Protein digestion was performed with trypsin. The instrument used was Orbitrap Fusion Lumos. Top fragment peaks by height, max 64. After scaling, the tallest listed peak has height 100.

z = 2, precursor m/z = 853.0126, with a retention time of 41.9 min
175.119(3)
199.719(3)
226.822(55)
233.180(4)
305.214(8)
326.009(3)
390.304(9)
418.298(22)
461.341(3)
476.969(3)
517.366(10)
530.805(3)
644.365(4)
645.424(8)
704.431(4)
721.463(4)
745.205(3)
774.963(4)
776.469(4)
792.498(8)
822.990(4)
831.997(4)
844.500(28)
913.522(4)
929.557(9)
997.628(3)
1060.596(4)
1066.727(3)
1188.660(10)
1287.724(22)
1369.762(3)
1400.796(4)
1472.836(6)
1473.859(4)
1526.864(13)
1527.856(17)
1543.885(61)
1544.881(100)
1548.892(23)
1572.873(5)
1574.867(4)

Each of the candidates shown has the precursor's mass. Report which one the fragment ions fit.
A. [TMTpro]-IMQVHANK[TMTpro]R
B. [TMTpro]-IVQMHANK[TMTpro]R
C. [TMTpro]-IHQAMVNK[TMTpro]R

Choose B, [TMTpro]-IVQMHANK[TMTpro]R. Matched b and y ions stand at 9 for A, 14 for B and 5 for C.

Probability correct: 99%
Fragment annotation:
mz,ion
175.119,y1
305.214,whole tag
390.304,a1
418.298,b1
517.366,b2
530.805,y6²⁺
644.365,y8²⁺
645.424,b3
704.431,y3-NH3
721.463,y3
776.469,b4
792.498,y4
844.500,prec-NH3²⁺
913.522,b5
929.557,y5
1060.596,y6
1188.660,y7
1287.724,y8